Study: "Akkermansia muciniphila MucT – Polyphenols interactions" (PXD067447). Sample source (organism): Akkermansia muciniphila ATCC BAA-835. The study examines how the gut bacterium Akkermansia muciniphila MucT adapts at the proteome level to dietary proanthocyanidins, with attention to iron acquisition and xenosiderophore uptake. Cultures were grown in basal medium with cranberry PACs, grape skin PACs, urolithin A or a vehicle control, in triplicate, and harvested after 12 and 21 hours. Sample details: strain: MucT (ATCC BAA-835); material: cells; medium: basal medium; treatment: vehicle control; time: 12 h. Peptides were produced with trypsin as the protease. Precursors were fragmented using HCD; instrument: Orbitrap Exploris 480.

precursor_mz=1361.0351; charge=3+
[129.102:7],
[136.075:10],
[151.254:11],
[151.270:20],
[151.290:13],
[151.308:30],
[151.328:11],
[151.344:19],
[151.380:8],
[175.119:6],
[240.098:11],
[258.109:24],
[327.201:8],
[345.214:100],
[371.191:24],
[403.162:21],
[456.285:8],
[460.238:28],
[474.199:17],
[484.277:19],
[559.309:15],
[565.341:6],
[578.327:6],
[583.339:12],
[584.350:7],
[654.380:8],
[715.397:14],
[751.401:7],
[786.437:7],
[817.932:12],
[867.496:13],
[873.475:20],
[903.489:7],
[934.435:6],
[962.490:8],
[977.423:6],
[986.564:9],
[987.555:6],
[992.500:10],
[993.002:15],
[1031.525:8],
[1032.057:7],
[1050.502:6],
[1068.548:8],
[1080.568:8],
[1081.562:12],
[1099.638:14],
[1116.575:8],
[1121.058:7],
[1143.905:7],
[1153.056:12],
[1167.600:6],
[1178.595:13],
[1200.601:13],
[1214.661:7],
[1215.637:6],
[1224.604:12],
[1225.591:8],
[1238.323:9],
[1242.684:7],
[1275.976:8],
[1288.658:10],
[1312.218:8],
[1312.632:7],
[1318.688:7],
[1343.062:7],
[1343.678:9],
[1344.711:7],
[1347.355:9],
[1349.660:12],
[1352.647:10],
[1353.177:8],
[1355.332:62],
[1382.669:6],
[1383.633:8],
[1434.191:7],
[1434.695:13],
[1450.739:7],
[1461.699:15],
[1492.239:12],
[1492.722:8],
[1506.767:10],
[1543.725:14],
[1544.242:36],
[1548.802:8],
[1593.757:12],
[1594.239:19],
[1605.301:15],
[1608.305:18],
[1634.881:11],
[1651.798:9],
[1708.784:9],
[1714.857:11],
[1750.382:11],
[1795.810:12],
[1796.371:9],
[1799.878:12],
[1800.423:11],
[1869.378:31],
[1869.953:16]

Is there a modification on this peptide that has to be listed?
No, nothing to report.

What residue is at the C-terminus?
Residue: lysine (K).

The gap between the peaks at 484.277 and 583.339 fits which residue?
Spacing 99.062 -> valine (V), residue mass 99.068.

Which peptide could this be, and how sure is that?
EGALIVANVKGMKNTAEGYNVATDKYEDLLSAGVVDPTK
Est. probability: 0.99

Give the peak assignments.
129.102 → y1-H2O
136.075 → imm. Y
240.098 → b3-H2O
258.109 → b3
327.201 → y3-H2O
345.214 → y3
371.191 → b4
456.285 → a5
460.238 → y4
484.277 → b5
559.309 → y5
565.341 → b6-H2O
583.339 → b6
654.380 → b7
715.397 → y7
751.401 → b8-NH3
786.437 → y8
817.932 → y15²⁺
867.496 → b9
873.475 → y9
986.564 → y10
1080.568 → b21²⁺
1099.638 → y11
1214.661 → y12
1343.678 → y13
1355.332 → prec-NH3³⁺
1434.191 → b27²⁺
1434.695 → b27²⁺ 13C
1506.767 → y14
1543.725 → y29²⁺
1634.881 → y15

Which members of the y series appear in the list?
y3, y4, y5, y7, y8, y9, y10, y11, y12, y13, y14, y15 and y29.